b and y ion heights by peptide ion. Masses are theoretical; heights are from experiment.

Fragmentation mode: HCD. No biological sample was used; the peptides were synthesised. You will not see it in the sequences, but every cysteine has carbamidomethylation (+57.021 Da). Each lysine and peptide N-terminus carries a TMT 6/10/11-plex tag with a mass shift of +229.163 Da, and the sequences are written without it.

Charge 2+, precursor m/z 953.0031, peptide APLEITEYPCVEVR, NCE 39
175.119	42	y1
274.187	47	y2
301.207	100	b1
398.260	10	b2
403.230	5	y3
502.298	5	y4
511.344	13	b3
640.387	46	b4
662.329	2	y5
753.471	14	b5
759.382	31	y6
854.518	10	b6
922.445	33	y7
983.561	22	b7
1051.488	8	y8
1146.624	9	b8
1152.535	18	y9
1265.620	12	y10
1394.662	7	y11
1507.746	2	y12
1604.799	16	y13

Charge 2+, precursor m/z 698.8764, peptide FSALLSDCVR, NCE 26
175.119	33	y1
274.187	11	y2
377.239	39	b1
434.218	100	y3
464.271	15	b2
535.308	19	b3
549.245	5	y4
636.277	15	y5
648.392	35	b4
749.361	16	y6
761.476	31	b5
848.508	11	b6
862.445	15	y7
933.482	13	y8
963.535	77	b7
1020.514	40	y9
1123.566	19	b8
1222.634	13	b9

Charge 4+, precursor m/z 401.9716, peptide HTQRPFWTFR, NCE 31
175.119	38	y1
184.118	30	b1++
212.121	2	y3++
234.642	3	b2++
251.484	4	b4+++
283.835	8	b5+++
298.671	2	b3++
305.161	10	y4++
322.187	46	y2
332.857	3	b6+++
367.229	32	b1
376.722	17	b4++
394.884	4	b7+++
413.552	1	y9+++
423.235	100	y3
425.248	9	b5++
427.221	3	y6++
468.277	5	b2
498.782	51	b6++
505.272	14	y7++
569.301	36	y8++
591.822	8	b7++
596.335	2	b3
609.314	25	y4
619.825	32	y9++
642.346	3	b8++
756.383	5	y5
853.436	16	y6

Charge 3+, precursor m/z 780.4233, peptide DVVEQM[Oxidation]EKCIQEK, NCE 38
345.197	100	b1
376.276	35	y1
444.266	56	b2
505.318	17	y2
543.334	37	b3
632.378	7	y6++
633.377	21	y3
672.377	32	b4
696.900	3	y7++
746.461	8	y4
800.435	16	b5
906.492	9	y5
1263.750	1	y6